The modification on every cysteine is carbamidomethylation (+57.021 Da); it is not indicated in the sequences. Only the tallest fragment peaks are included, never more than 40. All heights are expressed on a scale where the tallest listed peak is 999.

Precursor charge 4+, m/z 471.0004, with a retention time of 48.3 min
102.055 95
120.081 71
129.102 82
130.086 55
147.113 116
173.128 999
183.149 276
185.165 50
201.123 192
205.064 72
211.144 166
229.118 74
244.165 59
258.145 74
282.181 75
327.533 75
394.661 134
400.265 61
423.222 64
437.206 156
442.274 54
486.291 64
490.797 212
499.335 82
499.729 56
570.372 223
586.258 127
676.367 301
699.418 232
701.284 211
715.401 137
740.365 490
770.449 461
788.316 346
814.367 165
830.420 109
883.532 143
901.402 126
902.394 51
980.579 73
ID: SN(+0.98)GREQDLPLAEAVRPK
Match probability: 0.90
Close rivals: SNGREQ(+0.98)DLPLAEAVRPK (0.10)
These differ only in where the modification sits.
Monoisotopic mass: 1879.9752 Da; Share of listed intensity explained: 42%; Cleavages seen: 10 of 16; Source protein: Synapse-associated protein 1 (SYAP1, Q96A49); Taxon: Homo sapiens; Precursor neutral mass: 1879.972 Da; Order not fixed by the main ion series: S1-D7
Peak annotations (first sequence):
102.055 95 imm(E)
120.081 71 ?
129.102 82 y1-H2O
130.086 55 y1-NH3
147.113 116 y1
173.128 999 ?
183.149 276 ?
185.165 50 ?
201.123 192 ?
205.064 72 ?
211.144 166 ?
229.118 74 ?
244.165 59 y2
258.145 74 ?
282.181 75 internal PLA
327.533 75 y9+++
394.661 134 b7++
400.265 61 y3
423.222 64 ?
437.206 156 ?
442.274 54 y8++
486.291 64 ?
490.797 212 y9++
499.335 82 y4
499.729 56 b9++
570.372 223 y5
586.258 127 ?
676.367 301 ?
699.418 232 y6
701.284 211 ?
715.401 137 ?
740.365 490 ?
770.449 461 y7
788.316 346 b7
814.367 165 ?
830.420 109 ?
883.532 143 y8
901.402 126 b8
902.394 51 ?
980.579 73 y9

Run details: Species of origin: Homo sapiens. Recorded for this sample: method: Q Exactive, LC-MS/MS. Enzymatic digestion was performed using trypsin. Fragmentation by HCD.